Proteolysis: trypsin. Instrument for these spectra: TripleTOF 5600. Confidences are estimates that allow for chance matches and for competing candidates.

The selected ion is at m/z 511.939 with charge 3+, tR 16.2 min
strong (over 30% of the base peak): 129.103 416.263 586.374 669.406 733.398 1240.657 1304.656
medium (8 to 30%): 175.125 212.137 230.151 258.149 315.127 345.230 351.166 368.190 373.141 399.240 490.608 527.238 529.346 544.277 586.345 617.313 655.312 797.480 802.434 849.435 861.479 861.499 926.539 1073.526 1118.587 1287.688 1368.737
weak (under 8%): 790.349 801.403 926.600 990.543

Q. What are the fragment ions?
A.
y3: 345.230
y4: 416.263
y5: 529.346
y6: 586.374
y7: 733.398
y8: 861.499
y9: 990.543
y10: 1118.587
y11^2+: 617.313
y12: 1304.656
b2: 230.151
b5: 544.277
b7: 801.403
y4-NH3: 399.240
y7-CH4SO: 669.406
y9-CH4SO: 926.539
b2-H2O: 212.137
b5-NH3: 527.238
b6-H2O: 655.312
prec-CH4SO^3+: 490.608

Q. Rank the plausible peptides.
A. TKADQEKM[+15.9949]GLALGR
Confidence: 99%
Runners-up: -

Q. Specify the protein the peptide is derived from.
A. Elongation factor G (fusA, P0A6N0, Escherichia coli), residues 424 to 437.

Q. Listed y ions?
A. y3, y4, y5, y6, y7, y8, y9, y10, y11 and y12.

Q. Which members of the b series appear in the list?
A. b2, b5 and b7.